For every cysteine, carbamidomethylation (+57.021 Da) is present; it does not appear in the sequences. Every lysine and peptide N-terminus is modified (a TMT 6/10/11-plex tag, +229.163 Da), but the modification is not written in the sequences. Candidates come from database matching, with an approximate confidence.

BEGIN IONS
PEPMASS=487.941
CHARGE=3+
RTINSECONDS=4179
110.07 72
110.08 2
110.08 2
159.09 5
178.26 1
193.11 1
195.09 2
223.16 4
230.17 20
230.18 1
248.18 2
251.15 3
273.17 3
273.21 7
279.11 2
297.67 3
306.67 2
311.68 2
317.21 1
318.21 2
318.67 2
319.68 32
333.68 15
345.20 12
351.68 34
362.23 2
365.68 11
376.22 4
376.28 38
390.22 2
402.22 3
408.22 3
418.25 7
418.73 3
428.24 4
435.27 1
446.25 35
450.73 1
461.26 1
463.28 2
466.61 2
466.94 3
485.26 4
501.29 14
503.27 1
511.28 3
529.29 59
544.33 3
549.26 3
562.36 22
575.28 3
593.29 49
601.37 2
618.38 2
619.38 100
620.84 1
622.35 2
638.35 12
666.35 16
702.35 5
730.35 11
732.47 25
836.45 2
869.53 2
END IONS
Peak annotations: y1 +K at 376.28, y2 +W at 562.36, y3 +G at 619.38, y4 +L at 732.47, y5 +H at 869.53, y5 2+ at 435.27, b1 +D at 345.20, b2 +T at 446.25, b3 +M(ox) at 593.29, b4 +H at 730.35, b4 2+ at 365.68, b6 2+ +LG at 450.73, y2-NH3 2+ at 273.17, y3-H2O at 601.37, b2-H2O at 428.24, b3-CH4SO at 529.29, b3-H2O at 575.28, b4-CH4SO at 666.35, b6-CH4SO at 836.45, a1 at 317.21, a2 at 418.25, a4 at 702.35, precursor-CH4SO 3+ at 466.61, HL-CO internal at 223.16, HL internal at 251.15, immonium H at 110.07, immonium W at 159.09, whole tag at 230.17, precursor-CH4SO 3+ isotope at 466.94
Peptide call: DTM(ox)HLGWK (confidence 99%)
Modifications: oxidation on M3 | Molecular formula: C60[13C]8H106N14[15N]2O17S | Calculated monoisotopic mass: 1460.7852 Da | Backbone bonds with an ion: 7 of 7 | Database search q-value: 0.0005 | Order taken from the database: none

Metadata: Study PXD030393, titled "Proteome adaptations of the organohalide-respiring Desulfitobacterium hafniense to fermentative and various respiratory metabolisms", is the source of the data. The sample is from Desulfitobacterium hafniense DCB-2. Sample details: strain: DCB-2; material: cells; extract: OFF-Gel peptide fraction; fraction: 09. Digested with trypsin. For these measurements the instrument was Orbitrap Fusion Lumos and fragmentation was done by HCD.